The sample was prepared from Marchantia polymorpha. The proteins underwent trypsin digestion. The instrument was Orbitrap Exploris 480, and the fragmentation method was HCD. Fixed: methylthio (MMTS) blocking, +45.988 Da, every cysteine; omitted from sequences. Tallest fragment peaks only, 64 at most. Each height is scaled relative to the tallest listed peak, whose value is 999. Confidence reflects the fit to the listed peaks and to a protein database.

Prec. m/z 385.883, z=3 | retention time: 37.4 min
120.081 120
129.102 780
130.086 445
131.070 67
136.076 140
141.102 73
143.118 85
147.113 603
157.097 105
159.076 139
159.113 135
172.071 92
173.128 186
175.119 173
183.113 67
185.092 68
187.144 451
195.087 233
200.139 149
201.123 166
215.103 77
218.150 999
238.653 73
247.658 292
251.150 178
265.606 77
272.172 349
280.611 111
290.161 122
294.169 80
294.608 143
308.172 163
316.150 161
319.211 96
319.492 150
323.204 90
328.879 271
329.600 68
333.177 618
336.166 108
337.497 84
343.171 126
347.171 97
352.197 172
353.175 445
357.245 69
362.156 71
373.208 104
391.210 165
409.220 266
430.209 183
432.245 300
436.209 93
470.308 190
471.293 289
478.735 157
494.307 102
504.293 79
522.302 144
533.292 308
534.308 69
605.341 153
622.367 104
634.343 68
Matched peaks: 129.102 = y1-H2O, 130.086 = y1-NH3, 147.113 = y1, 187.144 = a2, 195.087 = internal HG, 200.139 = y2-H2O, 201.123 = y2-NH3, 215.103 = internal VD, 218.150 = y2, 251.150 = internal LH, 308.172 = internal LHG, 316.150 = y3-NH3, 333.177 = y3, 352.197 = b3, 373.208 = internal GLTT, 391.210 = b4-H2O, 409.220 = b4, 432.245 = y4, 494.307 = a5, 504.293 = b5-H2O, 522.302 = b5, 533.292 = y5, 605.341 = b6-H2O, 634.343 = y6
Sequence: TLHGLTTVDAK
Est. probability: 0.99
Mods: none | Theoretical neutral mass: 1154.6295 Da | Cleavages seen: 8 of 10 | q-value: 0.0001 | Protein: Plasma membrane ATPase (MARPO_0006s0246, A0A2R6XQ69) | Residues whose order the peaks leave open: T1-H3